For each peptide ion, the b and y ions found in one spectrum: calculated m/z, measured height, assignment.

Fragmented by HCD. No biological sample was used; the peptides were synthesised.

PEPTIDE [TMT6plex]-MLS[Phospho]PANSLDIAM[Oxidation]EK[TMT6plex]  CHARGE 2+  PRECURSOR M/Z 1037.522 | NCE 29
(361.211 240) [b1]; (376.276 999) [y1]; (474.295 210) [b2]; (505.318 100) [y2]; (641.293 30) [b3]; (652.354 50) [y3]; (723.391 80) [y4]; (809.383 40) [b5];
(836.475 150) [y5]; (923.426 50) [b6]; (951.502 60) [y6]; (1064.586 30) [y7]; (1151.618 60) [y8]; (1238.569 50) [b9]; (1265.661 30) [y9]; (1351.653 30) [b10];
(1433.751 210) [y11]

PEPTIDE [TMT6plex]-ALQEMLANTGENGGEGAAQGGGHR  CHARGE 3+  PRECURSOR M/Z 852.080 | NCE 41
(175.119 300) [y1]; (301.207 170) [b1]; (312.178 30) [y2]; (414.291 210) [b2]; (426.221 60) [y4]; (483.242 180) [y5]; (542.350 280) [b3]; (611.301 120) [y6];
(671.393 999) [b4]; (682.338 160) [y7]; (753.375 60) [y8]; (802.433 709) [b5]; (810.397 250) [y9]; (915.517 280) [b6]; (939.439 60) [y10]; (986.554 160) [b7];
(996.461 60) [y11]; (1053.482 150) [y12]; (1100.597 60) [b8]; (1167.525 100) [y13]; (1296.568 30) [y14]; (1353.589 40) [y15]; (1454.637 30) [y16]

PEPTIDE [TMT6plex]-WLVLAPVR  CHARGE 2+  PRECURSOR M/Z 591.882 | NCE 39
(175.119 999) [y1]; (274.187 30) [y2]; (371.240 280) [y3]; (416.250 679) [b1]; (442.277 200) [y4]; (529.334 689) [b2]; (555.361 270) [y5]; (628.402 909) [b3];
(654.430 430) [y6]; (741.486 849) [b4]; (767.514 659) [y7]; (812.523 839) [b5]; (909.576 30) [b6]; (1008.644 100) [b7]

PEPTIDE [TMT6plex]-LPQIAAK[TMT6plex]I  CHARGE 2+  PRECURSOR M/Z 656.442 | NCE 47
(343.254 999) [b1]; (440.307 70) [b2]; (489.360 300) [y2]; (560.397 340) [y3]; (568.366 230) [b3]; (631.434 420) [y4]; (681.450 80) [b4]; (744.518 160) [y5];
(752.487 70) [b5]; (823.524 20) [b6]; (872.577 40) [y6]; (969.629 150) [y7]

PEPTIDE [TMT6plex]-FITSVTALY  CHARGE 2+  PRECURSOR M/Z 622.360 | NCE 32
(182.081 230) [y1]; (295.165 282) [y2]; (377.239 38) [b1]; (490.323 230) [b2]; (591.370 256) [b3]; (678.402 704) [b4]; (777.471 589) [b5]; (878.518 615) [b6];
(949.556 999) [b7]; (1062.640 77) [b8]

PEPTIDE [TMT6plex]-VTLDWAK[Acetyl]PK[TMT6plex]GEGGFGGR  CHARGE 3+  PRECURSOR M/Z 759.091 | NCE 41
(175.119 240) [y1]; (232.140 50) [y2]; (289.162 80) [y3]; (329.239 589) [b1]; (430.286 400) [b2]; (436.230 40) [y4]; (493.252 50) [y5]; (543.370 150) [b3];
(547.301 20) [y9++]; (550.273 380) [y6]; (595.828 300) [y10++]; (658.397 999) [b4]; (679.316 40) [y7]; (680.880 80) [y11++]; (716.399 60) [y12++]; (736.337 160) [y8];
(809.439 130) [y13++]; (844.477 180) [b5]; (866.952 20) [y14++]; (915.514 160) [b6]; (974.018 10) [y16++]; (1051.078 20) [b16++]; (1085.619 70) [b7]; (1093.595 20) [y9];
(1190.648 220) [y10]; (1360.753 30) [y11]; (1431.791 40) [y12]

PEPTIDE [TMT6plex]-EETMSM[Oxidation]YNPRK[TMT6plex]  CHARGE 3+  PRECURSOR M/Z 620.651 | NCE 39
(315.218 599) [y3++]; (359.213 400) [b1]; (376.276 799) [y1]; (453.772 400) [y5++]; (488.255 400) [b2]; (589.303 599) [b3]; (720.344 999) [b4]; (807.376 400) [b5]

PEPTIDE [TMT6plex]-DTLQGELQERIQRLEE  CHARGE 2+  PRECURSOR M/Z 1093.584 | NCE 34
(345.197 280) [b1]; (446.245 190) [b2]; (546.288 40) [y4]; (559.329 180) [b3]; (657.362 90) [y10++]; (674.347 40) [y5]; (687.387 170) [b4]; (700.373 20) [b10++];
(744.409 60) [b5]; (750.394 40) [y12++]; (787.431 70) [y6]; (820.944 30) [b12++]; (870.966 60) [y14++]; (873.452 180) [b6]; (898.994 130) [b13++]; (921.489 999) [y15++];
(943.532 100) [y7]; (955.536 40) [b14++]; (986.536 70) [b7]; (1020.058 260) [b15++]; (1072.575 300) [y8]; (1114.594 70) [b8]; (1243.637 60) [b9]; (1313.717 50) [y10]

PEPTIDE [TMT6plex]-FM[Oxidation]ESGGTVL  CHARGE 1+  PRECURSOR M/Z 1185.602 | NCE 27
(377.239 290) [b1]; (524.274 190) [b2]; (533.293 20) [y6]; (653.317 370) [b3]; (740.349 280) [b4]; (797.370 160) [b5]; (809.371 60) [y8]; (854.392 210) [b6];
(955.439 619) [b7]; (1054.508 999) [b8]

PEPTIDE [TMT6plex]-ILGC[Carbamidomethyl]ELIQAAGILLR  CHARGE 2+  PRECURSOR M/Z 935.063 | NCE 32
(175.119 310) [y1]; (288.203 30) [y2]; (343.254 999) [b1]; (401.287 60) [y3]; (456.338 480) [b2]; (513.360 150) [b3]; (514.371 40) [y4]; (571.393 80) [y5];
(642.430 90) [y6]; (673.390 90) [b4]; (678.887 50) [y12++]; (713.467 160) [y7]; (802.433 270) [b5]; (841.525 230) [y8]; (915.517 280) [b6]; (954.609 170) [y9];
(1028.601 260) [b7]; (1067.693 210) [y10]; (1156.660 150) [b8]; (1196.736 100) [y11]; (1227.697 110) [b9]; (1298.734 100) [b10]; (1355.755 110) [b11]; (1356.767 180) [y12];
(1413.788 559) [y13]; (1468.839 70) [b12]; (1526.872 699) [y14]; (1581.924 60) [b13]; (1695.008 60) [b14]

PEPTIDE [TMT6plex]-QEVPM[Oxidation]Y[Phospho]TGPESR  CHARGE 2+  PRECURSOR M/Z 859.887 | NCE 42
(175.119 210) [y1]; (262.151 360) [y2]; (358.229 400) [b1]; (391.194 10) [y3]; (487.271 999) [b2]; (545.268 210) [y5]; (586.340 609) [b3]; (646.315 70) [y6];
(683.393 40) [b4]; (830.428 20) [b5]; (889.345 50) [y7]; (1133.433 20) [y9]; (1328.579 10) [b9]

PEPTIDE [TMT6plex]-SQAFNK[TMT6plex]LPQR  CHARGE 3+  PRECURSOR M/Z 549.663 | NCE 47
(175.119 999) [y1]; (303.178 50) [y2]; (317.202 360) [b1]; (400.230 599) [y3]; (435.790 30) [y5++]; (445.261 599) [b2]; (492.811 20) [y6++]; (513.314 180) [y4];
(516.298 579) [b3]; (566.345 20) [y7++]; (567.837 350) [b6++]; (601.864 50) [y8++]; (624.379 60) [b7++]; (663.366 210) [b4]; (665.893 20) [y9++]; (777.409 210) [b5];
(870.572 20) [y5]; (1202.721 20) [y8]

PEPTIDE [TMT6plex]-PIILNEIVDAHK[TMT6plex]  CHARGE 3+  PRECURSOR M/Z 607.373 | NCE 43
(257.171 500) [y2++]; (292.690 120) [y3++]; (327.223 20) [b1]; (350.203 70) [y4++]; (376.276 999) [y1]; (399.737 50) [y5++]; (440.307 639) [b2]; (513.335 450) [y2];
(553.391 929) [b3]; (584.372 360) [y3]; (666.475 500) [b4]; (699.399 280) [y4]; (780.518 420) [b5]; (798.467 180) [y5]; (909.561 470) [b6]; (911.551 60) [y6];
(1022.645 50) [b7]; (1040.594 20) [y7]; (1154.637 10) [y8]; (1236.740 20) [b9]

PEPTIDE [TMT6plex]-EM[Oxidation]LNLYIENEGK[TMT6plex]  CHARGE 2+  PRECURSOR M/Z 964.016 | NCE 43
(359.213 999) [b1]; (376.276 260) [y1]; (433.297 689) [y2]; (506.248 140) [b2]; (562.340 200) [y3]; (619.332 40) [b3]; (676.383 250) [y4]; (733.375 110) [b4];
(805.425 190) [y5]; (846.459 50) [b5]; (918.509 150) [y6]; (1009.523 10) [b6]; (1081.573 80) [y7]; (1194.657 20) [y8]; (1308.700 20) [y9]